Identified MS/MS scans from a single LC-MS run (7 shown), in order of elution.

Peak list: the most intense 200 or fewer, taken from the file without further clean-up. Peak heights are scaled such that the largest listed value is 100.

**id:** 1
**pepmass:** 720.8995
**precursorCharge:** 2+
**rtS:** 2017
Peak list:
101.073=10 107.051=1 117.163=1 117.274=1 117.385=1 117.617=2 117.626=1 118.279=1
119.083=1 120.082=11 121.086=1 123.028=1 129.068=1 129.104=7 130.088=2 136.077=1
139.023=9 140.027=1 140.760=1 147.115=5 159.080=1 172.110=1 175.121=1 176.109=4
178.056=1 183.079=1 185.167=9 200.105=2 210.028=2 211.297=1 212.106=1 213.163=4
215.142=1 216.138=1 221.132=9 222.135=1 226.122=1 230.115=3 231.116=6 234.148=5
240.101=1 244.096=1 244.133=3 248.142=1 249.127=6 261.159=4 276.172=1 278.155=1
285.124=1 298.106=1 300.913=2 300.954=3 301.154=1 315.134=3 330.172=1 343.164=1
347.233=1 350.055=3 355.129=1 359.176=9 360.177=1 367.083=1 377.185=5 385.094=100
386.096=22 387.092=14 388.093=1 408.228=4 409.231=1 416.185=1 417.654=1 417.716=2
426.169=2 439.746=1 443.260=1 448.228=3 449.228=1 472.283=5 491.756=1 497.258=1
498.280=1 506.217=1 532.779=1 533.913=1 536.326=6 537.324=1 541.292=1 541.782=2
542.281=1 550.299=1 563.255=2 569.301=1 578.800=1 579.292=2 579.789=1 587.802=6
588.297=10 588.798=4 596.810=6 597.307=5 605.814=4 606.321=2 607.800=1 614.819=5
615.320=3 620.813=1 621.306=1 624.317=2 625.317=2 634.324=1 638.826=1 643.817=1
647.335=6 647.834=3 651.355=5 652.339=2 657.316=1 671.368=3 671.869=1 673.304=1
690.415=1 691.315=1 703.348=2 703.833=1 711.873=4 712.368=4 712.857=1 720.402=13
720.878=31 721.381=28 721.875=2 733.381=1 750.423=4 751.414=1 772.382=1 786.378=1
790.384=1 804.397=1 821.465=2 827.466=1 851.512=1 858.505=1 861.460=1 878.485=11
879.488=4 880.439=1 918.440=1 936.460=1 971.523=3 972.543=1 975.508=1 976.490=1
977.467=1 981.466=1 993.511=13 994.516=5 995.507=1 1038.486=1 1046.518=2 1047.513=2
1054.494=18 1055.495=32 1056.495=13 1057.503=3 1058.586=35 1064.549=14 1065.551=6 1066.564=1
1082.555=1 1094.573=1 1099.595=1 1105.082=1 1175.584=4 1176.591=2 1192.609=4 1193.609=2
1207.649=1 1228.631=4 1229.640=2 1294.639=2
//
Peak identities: 101.07 immonium Q; 129.10 y1-H2O; 130.09 y1-NH3; 147.12 y1; 185.17 a2; 213.16 b2; 216.14 y2-H2O; 234.15 y2; 347.23 y3; 541.29 y10-H2O++; 541.78 y10-NH3++; 542.28 y10-NH3++ iso1; 550.30 y10++; 605.81 y11-H2O++; 606.32 y11-H2O++ iso1; 614.82 y11++; 615.32 y11++ iso1; 638.83 b12-H2O++; 671.37 y12++; 671.87 y12++ iso1; 690.42 y6; 712.37 parent-NH3++; 733.38 b7-H2O; 827.47 y7; 880.44 b8; 971.52 y9; 981.47 b9; 1066.56 a10; 1082.56 y10-NH3; 1094.57 b10; 1099.60 y10; 1207.65 b11; 1228.63 y11; 1229.64 y11 iso1
Putative IDs:
- VIEQGSHETLLSK	0.90
Elemental formula: C62H105N17O22; Intensity explained: 13%; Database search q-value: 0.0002
Another precursor seems to contribute: FTQADGAVDKFNK (2+, m/z 720.87): 249.13 b2; 261.16 y2; 377.19 b3; 408.23 y3; 448.23 b4; 536.33 y4; 563.26 b5; 651.36 y5; 691.32 b7; 750.42 y6; 790.38 b8; 821.47 y7; 878.49 y8; 993.51 y9; 1064.55 y10; 1192.61 y11

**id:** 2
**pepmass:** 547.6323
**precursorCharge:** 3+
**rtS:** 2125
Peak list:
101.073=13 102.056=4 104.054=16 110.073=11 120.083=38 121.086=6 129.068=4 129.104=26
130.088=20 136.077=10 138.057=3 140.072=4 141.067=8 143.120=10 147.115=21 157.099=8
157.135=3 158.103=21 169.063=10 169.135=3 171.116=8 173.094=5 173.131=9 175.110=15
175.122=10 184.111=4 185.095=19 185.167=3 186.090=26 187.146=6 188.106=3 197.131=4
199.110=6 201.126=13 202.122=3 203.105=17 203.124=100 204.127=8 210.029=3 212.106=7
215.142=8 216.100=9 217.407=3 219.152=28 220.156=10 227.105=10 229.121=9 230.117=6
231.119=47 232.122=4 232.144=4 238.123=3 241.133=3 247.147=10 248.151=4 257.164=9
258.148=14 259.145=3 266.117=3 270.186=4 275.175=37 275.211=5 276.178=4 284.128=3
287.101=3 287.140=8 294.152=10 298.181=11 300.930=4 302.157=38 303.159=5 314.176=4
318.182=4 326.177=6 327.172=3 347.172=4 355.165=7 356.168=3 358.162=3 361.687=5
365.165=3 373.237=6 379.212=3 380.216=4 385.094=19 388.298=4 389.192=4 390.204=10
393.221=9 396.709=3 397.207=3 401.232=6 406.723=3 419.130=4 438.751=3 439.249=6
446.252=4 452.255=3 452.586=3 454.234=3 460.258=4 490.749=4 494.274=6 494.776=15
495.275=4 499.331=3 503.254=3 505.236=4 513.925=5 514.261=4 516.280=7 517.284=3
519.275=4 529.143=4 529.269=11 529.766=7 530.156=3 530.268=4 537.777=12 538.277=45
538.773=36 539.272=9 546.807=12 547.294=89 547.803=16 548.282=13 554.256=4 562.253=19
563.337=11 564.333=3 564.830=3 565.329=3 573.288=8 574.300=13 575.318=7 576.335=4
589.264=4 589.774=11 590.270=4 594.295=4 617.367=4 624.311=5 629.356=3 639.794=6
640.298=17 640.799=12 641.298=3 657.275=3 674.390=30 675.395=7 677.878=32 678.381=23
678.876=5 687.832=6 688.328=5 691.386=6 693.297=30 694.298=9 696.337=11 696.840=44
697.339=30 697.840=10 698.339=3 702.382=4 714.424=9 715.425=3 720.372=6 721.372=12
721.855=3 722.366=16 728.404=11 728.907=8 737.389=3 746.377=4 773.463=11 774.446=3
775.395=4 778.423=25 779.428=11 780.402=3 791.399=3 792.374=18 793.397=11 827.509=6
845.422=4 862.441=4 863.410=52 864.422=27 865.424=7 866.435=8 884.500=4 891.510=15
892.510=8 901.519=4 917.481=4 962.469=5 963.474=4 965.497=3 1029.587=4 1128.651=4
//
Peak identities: 101.07 immonium Q; 102.06 immonium E; 129.10 y1-H2O; 130.09 y1-NH3; 147.12 y1; 169.06 b2-NH3; 186.09 b2; 259.15 a3; 275.21 y2; 287.14 b3; 388.30 y3; 452.26 y12+++; 452.59 y12+++ iso1; 594.30 b6-H2O; 617.37 y5; 629.36 y11++; 674.39 y6; 675.40 y6 iso1; 677.88 y12++; 678.38 y12++ iso1; 728.40 y13++; 728.91 y13++ iso1; 773.46 y7; 884.50 y8-NH3; 901.52 y8; 1029.59 y9; 1128.65 y10
Putative IDs:
- ANTPEVQQVGNDLKK	0.90
Elemental formula: C69H117N21O25; Intensity explained: 14%; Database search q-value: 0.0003
Another precursor seems to contribute: TTLSQGIVM(ox)K (2+, m/z 547.31): 203.11 b2; 294.15 y2; 393.22 y3; 691.39 y6; 778.42 y7; 891.51 y8

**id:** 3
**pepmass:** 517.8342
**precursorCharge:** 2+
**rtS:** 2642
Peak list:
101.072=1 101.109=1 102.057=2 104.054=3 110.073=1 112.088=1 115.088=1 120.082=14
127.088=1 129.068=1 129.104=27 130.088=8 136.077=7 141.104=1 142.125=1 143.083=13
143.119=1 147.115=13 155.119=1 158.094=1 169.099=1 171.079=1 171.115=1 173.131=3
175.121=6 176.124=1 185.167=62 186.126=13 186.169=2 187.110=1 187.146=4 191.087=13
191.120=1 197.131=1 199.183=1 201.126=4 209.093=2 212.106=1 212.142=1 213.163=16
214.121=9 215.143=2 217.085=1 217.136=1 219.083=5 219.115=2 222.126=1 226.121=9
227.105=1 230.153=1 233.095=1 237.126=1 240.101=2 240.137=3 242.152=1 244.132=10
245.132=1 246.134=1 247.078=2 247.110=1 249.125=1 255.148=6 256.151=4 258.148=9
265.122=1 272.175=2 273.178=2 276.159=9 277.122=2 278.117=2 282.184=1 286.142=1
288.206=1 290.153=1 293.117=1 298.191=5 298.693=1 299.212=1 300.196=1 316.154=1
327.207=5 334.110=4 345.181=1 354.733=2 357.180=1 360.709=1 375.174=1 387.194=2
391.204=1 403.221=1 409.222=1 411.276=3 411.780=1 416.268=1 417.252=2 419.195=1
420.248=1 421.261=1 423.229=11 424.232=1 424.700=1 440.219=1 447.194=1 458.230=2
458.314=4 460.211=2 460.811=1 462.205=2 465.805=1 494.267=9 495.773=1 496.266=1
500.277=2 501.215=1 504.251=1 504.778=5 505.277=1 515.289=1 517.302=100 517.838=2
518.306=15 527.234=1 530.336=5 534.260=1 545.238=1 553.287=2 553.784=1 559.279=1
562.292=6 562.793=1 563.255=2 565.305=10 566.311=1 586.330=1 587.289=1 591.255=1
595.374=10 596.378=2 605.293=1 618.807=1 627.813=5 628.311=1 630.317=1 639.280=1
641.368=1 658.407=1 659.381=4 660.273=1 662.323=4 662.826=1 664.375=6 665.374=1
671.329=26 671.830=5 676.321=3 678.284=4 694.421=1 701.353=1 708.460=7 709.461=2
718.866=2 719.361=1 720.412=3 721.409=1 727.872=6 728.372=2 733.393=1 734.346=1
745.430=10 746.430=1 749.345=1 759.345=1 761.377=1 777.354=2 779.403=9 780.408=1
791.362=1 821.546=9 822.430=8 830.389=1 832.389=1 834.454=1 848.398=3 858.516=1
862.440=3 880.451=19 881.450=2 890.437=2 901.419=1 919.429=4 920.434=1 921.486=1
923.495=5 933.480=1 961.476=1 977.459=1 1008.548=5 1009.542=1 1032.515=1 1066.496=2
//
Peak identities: 110.07 immonium H; 112.09 immonium R-NH3; 158.09 y1-NH3; 175.12 y1; 176.12 y1 iso1; 186.13 a2; 214.12 b2; 288.21 y2; 298.19 y5++; 298.69 y5++ iso1; 299.21 a3; 327.21 b3; 354.73 y6++; 411.28 y7++; 411.78 y7++ iso1; 458.31 y4; 460.81 y8++; 595.37 y5; 596.38 y5 iso1; 708.46 y6; 709.46 y6 iso1; 821.55 y7
Putative IDs:
- NVLIHGLIR	0.90
Elemental formula: C47H83N15O11; Intensity explained: 11%; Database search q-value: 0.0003
Another precursor seems to contribute: VLSMDKTDVAAFEK (3+, m/z 518.61): 147.12 y1; 213.16 b2; 276.16 y2; 300.20 b3; 423.23 y3; 494.27 y4; 565.31 y5; 664.38 y6; 779.40 y7; 880.45 y8; 890.44 b8; 1008.55 y9

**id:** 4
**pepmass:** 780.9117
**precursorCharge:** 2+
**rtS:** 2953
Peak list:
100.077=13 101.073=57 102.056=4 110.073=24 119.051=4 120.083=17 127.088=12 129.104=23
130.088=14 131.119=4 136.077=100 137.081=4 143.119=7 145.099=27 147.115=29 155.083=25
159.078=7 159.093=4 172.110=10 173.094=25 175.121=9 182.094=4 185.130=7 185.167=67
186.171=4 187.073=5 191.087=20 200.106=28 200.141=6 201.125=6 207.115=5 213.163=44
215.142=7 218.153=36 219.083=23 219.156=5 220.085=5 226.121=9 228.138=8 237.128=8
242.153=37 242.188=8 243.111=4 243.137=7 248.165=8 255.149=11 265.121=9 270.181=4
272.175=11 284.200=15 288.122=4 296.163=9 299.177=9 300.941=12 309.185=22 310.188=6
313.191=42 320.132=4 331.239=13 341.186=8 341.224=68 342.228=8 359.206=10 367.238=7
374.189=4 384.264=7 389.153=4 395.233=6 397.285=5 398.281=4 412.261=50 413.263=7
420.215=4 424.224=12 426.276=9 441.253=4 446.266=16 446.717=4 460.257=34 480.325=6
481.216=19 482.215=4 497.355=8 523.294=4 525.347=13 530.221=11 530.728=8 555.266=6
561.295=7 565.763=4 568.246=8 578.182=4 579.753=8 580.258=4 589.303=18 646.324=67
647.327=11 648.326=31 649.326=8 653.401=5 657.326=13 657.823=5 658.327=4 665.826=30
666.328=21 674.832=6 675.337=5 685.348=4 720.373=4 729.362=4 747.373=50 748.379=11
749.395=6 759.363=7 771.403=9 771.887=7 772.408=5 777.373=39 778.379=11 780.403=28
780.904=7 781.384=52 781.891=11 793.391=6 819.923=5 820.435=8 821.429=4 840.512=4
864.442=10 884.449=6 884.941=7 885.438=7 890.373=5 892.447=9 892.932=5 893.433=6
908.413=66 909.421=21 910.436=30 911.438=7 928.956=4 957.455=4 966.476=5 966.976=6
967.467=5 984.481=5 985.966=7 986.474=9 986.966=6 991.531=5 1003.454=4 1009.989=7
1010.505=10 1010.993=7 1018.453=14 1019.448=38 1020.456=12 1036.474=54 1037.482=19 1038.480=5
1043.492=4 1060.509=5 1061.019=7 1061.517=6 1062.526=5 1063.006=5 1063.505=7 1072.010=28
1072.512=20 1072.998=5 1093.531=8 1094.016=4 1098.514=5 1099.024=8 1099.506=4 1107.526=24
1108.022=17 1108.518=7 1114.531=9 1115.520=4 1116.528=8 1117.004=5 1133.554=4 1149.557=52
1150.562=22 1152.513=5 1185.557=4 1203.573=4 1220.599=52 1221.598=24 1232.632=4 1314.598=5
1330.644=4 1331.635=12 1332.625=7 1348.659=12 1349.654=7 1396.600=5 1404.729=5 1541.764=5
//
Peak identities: 101.07 immonium Q; 102.06 immonium E; 129.10 y1-H2O; 130.09 y1-NH3; 147.12 y1; 172.11 internal QA-CO; 185.13 internal AL; 185.17 a2; 186.17 a2 iso1; 200.11 internal QA; 200.14 y2-H2O; 201.13 y2-NH3; 213.16 b2; 218.15 y2; 219.16 y2 iso1; 242.15 internal LQ; 313.19 internal LQA; 331.24 y3; 341.22 b3; 342.23 b3 iso1; 384.26 a4; 389.15 internal QME; 395.23 b4-NH3; 412.26 b4; 413.26 b4 iso1; 426.28 internal LQAL; 441.25 internal QALQ; 446.27 y4; 525.35 b5; 561.30 y5; 648.33 y6; 649.33 y6 iso1; 653.40 b6; 665.83 y12-H2O++; 666.33 y12-H2O++ iso1; 674.83 y12++; 675.34 y12++ iso1; 759.36 y7-H2O; 777.37 y7; 778.38 y7 iso1; 908.41 y8; 909.42 y8 iso1; 1019.45 y9-NH3; 1020.46 y9-NH3 iso1; 1036.47 y9; 1037.48 y9 iso1; 1038.48 y9 iso2; 1149.56 y10; 1150.56 y10 iso1; 1203.57 y11-NH3; 1220.60 y11; 1221.60 y11 iso1; 1330.64 y12-H2O; 1331.64 y12-NH3; 1348.66 y12; 1349.65 y12 iso1
Putative IDs:
- VLQALQMESDDLAK	0.99
Elemental formula: C66H113N17O24S; Intensity explained: 45%; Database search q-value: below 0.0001

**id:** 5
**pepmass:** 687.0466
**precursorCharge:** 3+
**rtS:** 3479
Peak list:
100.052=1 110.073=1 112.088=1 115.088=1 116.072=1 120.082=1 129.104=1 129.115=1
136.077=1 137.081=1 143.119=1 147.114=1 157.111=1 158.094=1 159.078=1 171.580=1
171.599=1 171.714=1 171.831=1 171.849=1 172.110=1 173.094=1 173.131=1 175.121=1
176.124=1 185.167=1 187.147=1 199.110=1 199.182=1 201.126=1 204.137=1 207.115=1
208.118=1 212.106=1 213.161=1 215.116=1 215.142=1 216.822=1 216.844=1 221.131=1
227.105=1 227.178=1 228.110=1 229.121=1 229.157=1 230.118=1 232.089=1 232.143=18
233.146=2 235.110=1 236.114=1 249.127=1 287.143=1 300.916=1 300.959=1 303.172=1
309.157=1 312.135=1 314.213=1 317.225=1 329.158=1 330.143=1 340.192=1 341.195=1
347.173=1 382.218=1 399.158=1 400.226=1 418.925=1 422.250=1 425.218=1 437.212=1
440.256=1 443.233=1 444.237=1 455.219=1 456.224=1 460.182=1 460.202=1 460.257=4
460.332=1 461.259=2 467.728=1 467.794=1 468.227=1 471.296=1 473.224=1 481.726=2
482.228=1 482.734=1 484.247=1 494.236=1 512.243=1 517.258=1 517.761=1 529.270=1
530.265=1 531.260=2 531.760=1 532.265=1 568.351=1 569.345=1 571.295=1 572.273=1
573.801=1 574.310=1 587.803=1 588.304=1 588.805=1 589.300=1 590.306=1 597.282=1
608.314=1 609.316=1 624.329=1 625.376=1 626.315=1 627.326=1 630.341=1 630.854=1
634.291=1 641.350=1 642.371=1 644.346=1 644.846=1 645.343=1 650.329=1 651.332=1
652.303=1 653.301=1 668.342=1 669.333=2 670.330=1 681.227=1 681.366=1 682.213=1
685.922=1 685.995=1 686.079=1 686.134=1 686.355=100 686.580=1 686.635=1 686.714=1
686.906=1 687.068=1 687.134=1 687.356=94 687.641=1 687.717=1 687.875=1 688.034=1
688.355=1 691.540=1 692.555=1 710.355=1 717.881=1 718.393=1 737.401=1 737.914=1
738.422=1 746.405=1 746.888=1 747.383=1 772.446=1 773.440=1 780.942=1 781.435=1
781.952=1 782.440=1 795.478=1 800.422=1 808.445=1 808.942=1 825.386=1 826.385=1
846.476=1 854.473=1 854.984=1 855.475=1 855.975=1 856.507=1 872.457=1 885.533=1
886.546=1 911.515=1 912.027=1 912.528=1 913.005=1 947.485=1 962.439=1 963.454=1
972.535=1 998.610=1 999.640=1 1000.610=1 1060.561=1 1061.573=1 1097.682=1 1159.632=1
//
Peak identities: 110.07 immonium H; 112.09 immonium R-NH3; 120.08 immonium F; 129.10 y1-H2O; 129.12 immonium R; 147.11 y1; 204.14 y2; 309.16 internal GPPG; 317.23 y3; 347.17 b6-NH3++; 471.30 y5; 481.73 b8++; 482.23 b8++ iso1; 482.73 b8++ iso2; 531.26 b9++; 531.76 b9++ iso1; 532.27 b9++ iso2; 568.35 y6; 587.80 b10++; 588.30 b10++ iso1; 588.81 b10++ iso2; 625.38 y7; 644.35 b11++; 644.85 b11++ iso1; 645.34 b11++ iso2; 681.37 parent-NH3+++; 710.36 b6; 717.88 b12++; 772.45 y8; 825.39 b7; 826.39 b7 iso1; 885.53 y9; 962.44 b8; 998.61 y10; 1097.68 y11
Putative IDs:
- (pyro)-QREEALDHVLLFGPPGLGK	0.90
Elemental formula: C94H147N25O27; Intensity explained: 6%; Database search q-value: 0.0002

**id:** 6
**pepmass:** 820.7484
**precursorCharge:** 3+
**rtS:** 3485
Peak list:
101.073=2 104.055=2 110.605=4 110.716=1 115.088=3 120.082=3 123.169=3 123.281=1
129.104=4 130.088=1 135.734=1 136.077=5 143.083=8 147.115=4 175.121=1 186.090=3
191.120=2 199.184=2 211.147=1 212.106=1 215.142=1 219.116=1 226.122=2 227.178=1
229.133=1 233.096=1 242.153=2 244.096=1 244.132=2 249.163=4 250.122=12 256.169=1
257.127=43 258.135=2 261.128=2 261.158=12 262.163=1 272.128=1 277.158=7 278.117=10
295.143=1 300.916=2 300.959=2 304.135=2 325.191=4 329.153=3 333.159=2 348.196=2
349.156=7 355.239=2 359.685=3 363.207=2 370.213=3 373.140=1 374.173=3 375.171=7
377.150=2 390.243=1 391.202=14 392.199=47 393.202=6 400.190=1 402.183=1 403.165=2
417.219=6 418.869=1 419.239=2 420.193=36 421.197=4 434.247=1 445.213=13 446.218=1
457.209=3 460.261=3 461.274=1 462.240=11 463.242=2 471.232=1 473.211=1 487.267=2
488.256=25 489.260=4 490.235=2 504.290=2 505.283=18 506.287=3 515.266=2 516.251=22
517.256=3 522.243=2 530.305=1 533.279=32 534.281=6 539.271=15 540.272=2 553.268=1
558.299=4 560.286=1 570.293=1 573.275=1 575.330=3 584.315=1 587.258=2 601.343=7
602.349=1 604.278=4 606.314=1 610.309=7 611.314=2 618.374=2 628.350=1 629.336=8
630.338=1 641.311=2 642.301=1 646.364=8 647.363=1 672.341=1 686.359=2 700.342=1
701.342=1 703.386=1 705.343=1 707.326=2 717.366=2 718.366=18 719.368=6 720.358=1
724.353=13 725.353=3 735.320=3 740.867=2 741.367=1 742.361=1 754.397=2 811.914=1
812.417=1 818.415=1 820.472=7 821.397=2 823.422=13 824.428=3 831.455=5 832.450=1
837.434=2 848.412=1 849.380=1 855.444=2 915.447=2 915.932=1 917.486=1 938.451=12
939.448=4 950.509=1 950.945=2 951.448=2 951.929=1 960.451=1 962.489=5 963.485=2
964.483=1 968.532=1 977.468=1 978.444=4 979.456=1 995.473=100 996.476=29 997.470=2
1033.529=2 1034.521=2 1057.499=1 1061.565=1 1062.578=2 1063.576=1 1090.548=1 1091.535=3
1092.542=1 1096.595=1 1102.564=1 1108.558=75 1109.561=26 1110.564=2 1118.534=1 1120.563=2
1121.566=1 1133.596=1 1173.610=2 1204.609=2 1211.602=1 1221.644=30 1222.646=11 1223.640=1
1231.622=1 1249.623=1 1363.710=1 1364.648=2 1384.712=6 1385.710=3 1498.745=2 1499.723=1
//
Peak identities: 101.07 immonium Q; 104.06 immonium M; 120.08 immonium F; 175.12 y1; 191.12 a2; 219.12 b2; 359.69 y6++; 522.24 y4; 604.28 y5-NH3; 606.31 b11++; 641.31 b6; 700.34 y6-H2O; 701.34 y6-H2O iso1; 705.34 b13-H2O++; 718.37 y6; 719.37 y6 iso1; 740.87 b14-H2O++; 741.37 b14-H2O++ iso1; 754.40 b7; 831.46 y7; 837.43 b8-H2O; 855.44 b8; 950.51 b9-H2O; 962.49 y8; 963.49 y8 iso1; 964.48 y8 iso2; 968.53 b9; 1033.53 y9; 1096.60 b10; 1102.56 y10-H2O; 1120.56 y10; 1121.57 y10 iso1; 1211.60 b11; 1249.62 y11; 1364.65 y12; 1498.75 b14
Putative IDs:
- AFHDGLLTLQDESAMLPVESMR	0.90
Elemental formula: C106H170N28O35S2; Intensity explained: 8%; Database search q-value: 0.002
Another precursor seems to contribute: AANYLIGDVNAFMNK (2+, m/z 820.92): 143.08 b2; 147.12 y1; 257.13 b3; 261.16 y2; 392.20 y3; 420.19 b4; 533.28 b5; 539.27 y4; 610.31 y5; 646.36 b6; 703.39 b7; 724.35 y6; 818.42 b8; 823.42 y7; 917.49 b9; 938.45 y8; 995.47 y9; 1108.56 y10; 1221.64 y11; 1384.71 y12

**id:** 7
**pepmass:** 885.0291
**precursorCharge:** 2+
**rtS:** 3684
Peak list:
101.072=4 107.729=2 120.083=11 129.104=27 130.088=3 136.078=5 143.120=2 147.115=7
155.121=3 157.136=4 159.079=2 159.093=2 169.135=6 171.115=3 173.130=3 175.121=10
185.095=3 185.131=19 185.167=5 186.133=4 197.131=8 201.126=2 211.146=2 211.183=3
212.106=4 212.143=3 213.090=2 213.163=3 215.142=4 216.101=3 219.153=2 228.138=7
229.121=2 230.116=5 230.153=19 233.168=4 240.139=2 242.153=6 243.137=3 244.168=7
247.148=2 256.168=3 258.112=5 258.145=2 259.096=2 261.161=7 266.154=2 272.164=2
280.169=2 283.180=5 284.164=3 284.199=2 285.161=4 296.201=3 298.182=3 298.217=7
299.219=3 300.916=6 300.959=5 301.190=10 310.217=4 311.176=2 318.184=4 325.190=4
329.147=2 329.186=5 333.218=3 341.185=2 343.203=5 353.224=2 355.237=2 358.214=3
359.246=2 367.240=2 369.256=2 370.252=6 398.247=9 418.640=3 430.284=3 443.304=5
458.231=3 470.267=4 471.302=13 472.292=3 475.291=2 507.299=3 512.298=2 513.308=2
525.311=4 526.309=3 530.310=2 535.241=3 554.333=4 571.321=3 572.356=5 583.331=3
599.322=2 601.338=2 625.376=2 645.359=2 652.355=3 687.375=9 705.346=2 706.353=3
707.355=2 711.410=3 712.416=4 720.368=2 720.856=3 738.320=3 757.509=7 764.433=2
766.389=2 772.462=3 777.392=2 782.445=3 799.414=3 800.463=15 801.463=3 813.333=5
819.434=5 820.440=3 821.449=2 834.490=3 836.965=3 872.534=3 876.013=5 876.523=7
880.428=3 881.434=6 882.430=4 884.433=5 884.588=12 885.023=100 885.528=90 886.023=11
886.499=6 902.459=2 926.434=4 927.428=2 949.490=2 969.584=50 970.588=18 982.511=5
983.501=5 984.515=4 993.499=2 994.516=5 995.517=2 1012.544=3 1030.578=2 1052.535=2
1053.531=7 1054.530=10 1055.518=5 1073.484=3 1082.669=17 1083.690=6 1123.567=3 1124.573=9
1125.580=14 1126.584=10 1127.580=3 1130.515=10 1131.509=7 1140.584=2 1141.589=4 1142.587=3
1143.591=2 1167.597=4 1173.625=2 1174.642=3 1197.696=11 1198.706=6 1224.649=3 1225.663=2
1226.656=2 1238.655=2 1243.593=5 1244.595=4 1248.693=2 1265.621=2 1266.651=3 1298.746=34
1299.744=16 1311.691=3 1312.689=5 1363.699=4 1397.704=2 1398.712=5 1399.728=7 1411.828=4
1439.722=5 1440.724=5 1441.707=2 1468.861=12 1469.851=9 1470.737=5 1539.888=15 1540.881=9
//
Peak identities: 175.12 y1; 212.14 b2-H2O; 230.15 b2; 242.15 internal AGI; 256.17 internal LAA; 272.16 internal GIT; 283.18 b3-H2O; 284.16 b3-NH3; 298.22 internal LLA; 299.22 internal LLA iso1; 301.19 b3; 341.19 b4-NH3; 343.20 internal AGIT; 358.21 b4; 359.25 y3; 369.26 internal LLAA; 370.25 internal KAGI; 430.28 y4; 443.30 a5; 471.30 b5; 554.33 b6-H2O; 687.38 b7; 757.51 y7; 772.46 a8; 782.45 b8-H2O; 800.46 b8; 801.46 b8 iso1; 834.49 y16++; 872.53 y8; 876.01 parent-H2O++; 885.02 parent++; 885.53 parent++ iso1; 886.02 parent++ iso2; 969.58 y9; 970.59 y9 iso1; 1012.54 b10; 1082.67 y10; 1197.70 y11; 1198.71 y11 iso1; 1298.75 y12; 1299.74 y12 iso1; 1411.83 y13; 1468.86 y14; 1539.89 y15; 1540.88 y15 iso1
Putative IDs:
- TKAGITDLPDTLLAAIR	0.90
Elemental formula: C78H137N21O25; Intensity explained: 47%; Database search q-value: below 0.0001

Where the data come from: Experimental condition: material: bacterial cells; medium: meat simulation medium; time: exponential growth phase. Digestion of the proteins employed trypsin. The instrument was Q Exactive HF-X, and the fragmentation method was HCD.